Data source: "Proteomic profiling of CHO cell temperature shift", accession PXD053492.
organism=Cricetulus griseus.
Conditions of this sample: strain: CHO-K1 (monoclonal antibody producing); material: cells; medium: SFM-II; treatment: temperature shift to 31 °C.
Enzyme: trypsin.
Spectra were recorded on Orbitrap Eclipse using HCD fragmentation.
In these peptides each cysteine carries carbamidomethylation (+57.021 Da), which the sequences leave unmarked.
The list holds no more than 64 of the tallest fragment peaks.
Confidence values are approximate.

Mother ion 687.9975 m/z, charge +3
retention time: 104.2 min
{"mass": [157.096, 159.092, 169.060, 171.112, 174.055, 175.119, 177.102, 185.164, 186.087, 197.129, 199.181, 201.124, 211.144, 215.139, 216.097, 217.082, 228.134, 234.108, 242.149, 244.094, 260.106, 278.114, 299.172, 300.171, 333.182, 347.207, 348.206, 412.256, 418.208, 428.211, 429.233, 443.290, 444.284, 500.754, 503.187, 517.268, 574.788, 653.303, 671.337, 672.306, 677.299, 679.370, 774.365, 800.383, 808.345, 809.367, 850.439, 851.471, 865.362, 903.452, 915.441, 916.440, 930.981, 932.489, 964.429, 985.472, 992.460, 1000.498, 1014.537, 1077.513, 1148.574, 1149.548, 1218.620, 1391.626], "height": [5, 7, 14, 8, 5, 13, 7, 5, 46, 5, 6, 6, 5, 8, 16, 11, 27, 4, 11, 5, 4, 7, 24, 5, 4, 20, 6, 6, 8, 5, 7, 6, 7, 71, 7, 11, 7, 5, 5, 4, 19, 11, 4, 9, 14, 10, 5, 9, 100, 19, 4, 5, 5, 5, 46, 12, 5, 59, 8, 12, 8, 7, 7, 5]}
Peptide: GQLIAGMDQALVGMCVNER
P(correct): 99%
Not ruled out: none close
Modifications: only the fixed ones
Elemental formula: C84H144N26O28S3
Calculated mass: 2060.9806 Da
Precursor error: -4.8 ppm
Matched intensity: 48%
Bond coverage: 13 of 18
Neutral mass: 2060.971 Da
Interpreted peaks:
157.10 → internal VG
169.06 → b2-NH3
175.12 → y1
186.09 → b2
216.10 → internal DQ-CO
242.15 → internal QL
244.09 → internal DQ
260.11 → internal CV
299.17 → b3
412.26 → b4
418.21 → y3
428.21 → internal DQAL
503.19 → internal CVNE
517.27 → y4
574.79 → y10++
677.30 → y5
808.35 → y6
865.36 → y7
964.43 → y8
985.47 → b10
1077.51 → y9
1148.57 → y10
1391.63 → y12